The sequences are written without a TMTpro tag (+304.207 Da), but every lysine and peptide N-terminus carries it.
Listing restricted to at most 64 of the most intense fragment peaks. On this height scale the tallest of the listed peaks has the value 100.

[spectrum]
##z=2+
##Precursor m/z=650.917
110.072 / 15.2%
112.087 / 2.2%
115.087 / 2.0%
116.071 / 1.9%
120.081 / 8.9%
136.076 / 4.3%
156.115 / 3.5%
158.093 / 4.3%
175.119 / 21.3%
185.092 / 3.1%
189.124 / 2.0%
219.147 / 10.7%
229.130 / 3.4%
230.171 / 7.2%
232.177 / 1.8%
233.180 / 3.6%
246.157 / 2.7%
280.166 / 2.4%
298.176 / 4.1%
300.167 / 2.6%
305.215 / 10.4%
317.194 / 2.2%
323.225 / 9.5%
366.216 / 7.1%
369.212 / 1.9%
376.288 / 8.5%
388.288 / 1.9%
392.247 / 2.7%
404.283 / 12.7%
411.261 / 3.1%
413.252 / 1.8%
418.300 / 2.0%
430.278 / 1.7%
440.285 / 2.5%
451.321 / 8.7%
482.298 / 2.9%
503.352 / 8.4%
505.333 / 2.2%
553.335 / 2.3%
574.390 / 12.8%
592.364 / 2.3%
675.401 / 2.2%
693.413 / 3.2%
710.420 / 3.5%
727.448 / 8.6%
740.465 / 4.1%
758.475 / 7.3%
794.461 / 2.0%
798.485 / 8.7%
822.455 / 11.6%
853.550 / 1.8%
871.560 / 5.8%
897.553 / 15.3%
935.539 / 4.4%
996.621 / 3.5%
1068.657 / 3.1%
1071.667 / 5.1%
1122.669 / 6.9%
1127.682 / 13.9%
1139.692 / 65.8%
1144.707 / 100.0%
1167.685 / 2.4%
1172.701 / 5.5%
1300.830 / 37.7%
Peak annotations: 175.119 y(1); 246.157 y(2); 317.194 y(3); 430.278 y(4); 727.448 y(7); 798.485 y(8); 897.553 y(9); 404.283 b(1); 503.352 b(2); 574.390 b(3); 758.475 b(5); 871.560 b(6); 158.093 y(1)-NH3; 229.130 y(2)-NH3; 300.167 y(3)-NH3; 413.252 y(4)-NH3; 710.420 y(7)-NH3; 740.465 b(5)-H2O; 853.550 b(6)-H2O; 376.288 a(1); 1300.830 parent; 280.166 internal-PSI-H2O; 298.176 internal-PSI; 369.212 internal-APSI; 411.261 internal-PSII; 482.298 internal-PSIIA; 553.335 internal-PSIIAA; 112.087 Imm-R-NH3; 305.215 tag ion
Shortlist:
#1 VVAPSIIAAR	99%
Monoisotopic mass: 1299.8199 Da | Share of listed intensity explained: 38% | Backbone bonds with an ion: 8 of 9 | Protein match: Nuclear envelope phosphatase-regulatory subunit 1 (CNEP1R1, Q8N9A8) | Organism: Homo sapiens | Measured neutral mass: 1299.819 Da | Order taken from the database: P4-S5

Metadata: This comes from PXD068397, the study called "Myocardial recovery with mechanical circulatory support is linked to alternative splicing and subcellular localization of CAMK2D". Sample from Homo sapiens. The study seeks molecular signatures of myocardial recovery (reverse remodeling) after left ventricular assist device support in heart failure. Paired pre- and post-LVAD myocardial samples from responders and non-responders, plus non-failing control hearts, were profiled by RNA-seq and TMT proteomics and phosphoproteomics, with follow-up in rodent cardiomyocytes and engineered heart tissues. The peptides result from digestion with trypsin. Instrument = Q Exactive HF-X. Where isotope peaks gave a fragment's charge, it was converted to its singly charged m/z.